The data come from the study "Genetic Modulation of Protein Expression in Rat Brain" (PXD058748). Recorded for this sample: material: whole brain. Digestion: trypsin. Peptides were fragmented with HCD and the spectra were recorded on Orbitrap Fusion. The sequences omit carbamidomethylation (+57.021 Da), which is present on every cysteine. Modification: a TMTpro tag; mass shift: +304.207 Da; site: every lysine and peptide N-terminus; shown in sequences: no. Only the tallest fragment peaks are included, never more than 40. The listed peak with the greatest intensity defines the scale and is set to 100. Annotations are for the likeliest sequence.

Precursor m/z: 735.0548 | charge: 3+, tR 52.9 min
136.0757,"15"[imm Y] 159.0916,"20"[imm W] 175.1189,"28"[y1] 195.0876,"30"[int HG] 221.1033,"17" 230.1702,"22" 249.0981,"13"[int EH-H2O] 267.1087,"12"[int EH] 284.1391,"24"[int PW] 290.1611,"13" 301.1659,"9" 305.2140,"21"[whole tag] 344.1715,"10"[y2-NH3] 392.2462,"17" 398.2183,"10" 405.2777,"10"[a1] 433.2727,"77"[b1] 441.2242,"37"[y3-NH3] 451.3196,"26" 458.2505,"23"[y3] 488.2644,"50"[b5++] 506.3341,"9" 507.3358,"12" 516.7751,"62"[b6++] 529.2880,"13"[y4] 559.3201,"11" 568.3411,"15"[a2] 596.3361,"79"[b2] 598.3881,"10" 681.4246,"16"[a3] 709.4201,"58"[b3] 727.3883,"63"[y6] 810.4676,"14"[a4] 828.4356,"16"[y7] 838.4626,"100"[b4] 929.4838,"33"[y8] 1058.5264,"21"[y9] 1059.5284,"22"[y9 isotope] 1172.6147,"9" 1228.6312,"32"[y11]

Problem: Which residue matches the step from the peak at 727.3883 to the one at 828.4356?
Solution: It works out to 101.0473, which fits threonine (T) (residue mass 101.0477).

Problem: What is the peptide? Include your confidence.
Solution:
#1 QYLEHGLETTPTAPWR, probability 99%

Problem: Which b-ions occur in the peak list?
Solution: b1, b2, b3, b4, b5 and b6.